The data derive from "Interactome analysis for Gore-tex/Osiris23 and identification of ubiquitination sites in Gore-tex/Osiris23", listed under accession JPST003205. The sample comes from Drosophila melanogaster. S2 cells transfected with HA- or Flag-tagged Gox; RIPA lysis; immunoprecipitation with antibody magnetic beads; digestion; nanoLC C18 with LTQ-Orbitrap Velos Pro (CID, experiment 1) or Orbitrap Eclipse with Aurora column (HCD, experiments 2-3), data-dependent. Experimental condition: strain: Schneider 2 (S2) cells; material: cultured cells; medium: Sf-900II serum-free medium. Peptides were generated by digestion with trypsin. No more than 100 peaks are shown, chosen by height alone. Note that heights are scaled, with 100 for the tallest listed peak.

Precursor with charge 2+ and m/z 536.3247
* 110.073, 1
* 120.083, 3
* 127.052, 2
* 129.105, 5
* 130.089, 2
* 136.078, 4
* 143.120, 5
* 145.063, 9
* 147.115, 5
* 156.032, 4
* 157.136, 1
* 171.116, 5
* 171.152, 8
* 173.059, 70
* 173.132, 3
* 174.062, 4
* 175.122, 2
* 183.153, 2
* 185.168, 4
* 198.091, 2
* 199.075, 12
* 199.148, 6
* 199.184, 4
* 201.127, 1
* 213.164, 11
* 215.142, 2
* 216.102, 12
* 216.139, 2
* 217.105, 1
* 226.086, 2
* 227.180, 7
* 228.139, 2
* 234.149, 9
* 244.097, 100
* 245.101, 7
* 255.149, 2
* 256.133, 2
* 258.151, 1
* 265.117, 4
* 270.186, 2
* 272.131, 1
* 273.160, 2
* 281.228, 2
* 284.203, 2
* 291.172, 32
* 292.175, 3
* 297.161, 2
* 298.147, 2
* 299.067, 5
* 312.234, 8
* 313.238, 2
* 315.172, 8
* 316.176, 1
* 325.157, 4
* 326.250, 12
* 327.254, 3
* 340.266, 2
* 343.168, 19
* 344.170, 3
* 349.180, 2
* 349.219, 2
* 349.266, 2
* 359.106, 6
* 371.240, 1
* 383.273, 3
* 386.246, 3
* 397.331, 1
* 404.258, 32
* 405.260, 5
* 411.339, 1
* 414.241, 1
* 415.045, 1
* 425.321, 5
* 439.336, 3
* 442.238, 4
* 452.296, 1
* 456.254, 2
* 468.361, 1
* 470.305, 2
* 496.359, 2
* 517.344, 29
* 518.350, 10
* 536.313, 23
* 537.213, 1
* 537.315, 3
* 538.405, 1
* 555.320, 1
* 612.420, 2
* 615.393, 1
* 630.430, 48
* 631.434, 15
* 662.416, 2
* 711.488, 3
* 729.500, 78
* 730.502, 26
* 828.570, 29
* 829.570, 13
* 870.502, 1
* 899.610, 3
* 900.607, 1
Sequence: DGAVVLLLGSK 0.99
PTMs: none
Calculated mass: 1070.6336 Da
Mass error: +1.2 ppm
Explained intensity: 86%
Cleavages seen: 9 of 10
Species: Drosophila melanogaster
Precursor neutral mass: 1070.635 Da
Residues whose order the peaks leave open: D1-G2
Peak assignments: 244.097 = b3; 729.500 = y7; 173.059 = b2; 630.430 = y6; 404.258 = y4; 291.172 = y3; 828.570 = y8; 517.344 = y5; 730.502 = y7+i; 343.168 = b4; 631.434 = y6+i; 829.570 = y8+i; 216.102 = a3; 326.250 = internal VLL; 213.164 = internal VL; 518.350 = y5+i; 234.149 = y2; 145.063 = a2; 171.152 = internal VV-28; 315.172 = a4; 312.234 = internal VVL; 227.180 = internal LL; 245.101 = b3+i; 199.148 = internal VV; 143.120 = internal AV-28; 405.260 = y4+i; 147.115 = y1; 129.105 = y1-18; 425.321 = internal VVLL; 171.116 = internal AV; 199.184 = internal LL-28; 174.062 = b2+i; 442.238 = b5; 185.168 = internal VL-28; 325.157 = b4-18; 899.610 = y9; 292.175 = y3+i; 383.273 = internal AVVL; 327.254 = internal VLL+i; 344.170 = b4+i; 386.246 = y4-18; 439.336 = internal VLLL; 711.488 = y7-18; 216.139 = y2-18; 226.086 = b3-18; 273.160 = y3-18; 270.186 = internal AVV; 228.139 = internal GAV; 130.089 = y1-17; 470.305 = y10-17(2+); 284.203 = internal LLG; 340.266 = internal LLL; 612.420 = y6-18; 313.238 = internal VVL+i; 258.151 = internal LGS; 555.320 = b6; 900.607 = y9+i; 217.105 = a3+i; 414.241 = a5; 316.176 = a4+i